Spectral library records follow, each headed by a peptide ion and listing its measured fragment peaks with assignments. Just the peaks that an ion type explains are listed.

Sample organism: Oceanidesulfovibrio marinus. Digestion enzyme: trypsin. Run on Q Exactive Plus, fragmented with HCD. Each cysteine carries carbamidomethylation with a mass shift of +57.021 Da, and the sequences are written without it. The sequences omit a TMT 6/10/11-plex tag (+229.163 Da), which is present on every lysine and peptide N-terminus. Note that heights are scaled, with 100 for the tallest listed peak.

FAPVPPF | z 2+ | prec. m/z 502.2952
(120.081 13) <imm(F)>
(166.086 5) <y1>
(230.170 21) <cleaved tag>
(263.138 96) <y2>
(349.242 7) <a1>
(360.191 100) <y3>
(377.237 16) <b1>
(448.275 48) <b2>
(545.327 27) <b3>
(616.401 40) <a4>
(644.396 76) <b4>
Est. probability: 0.99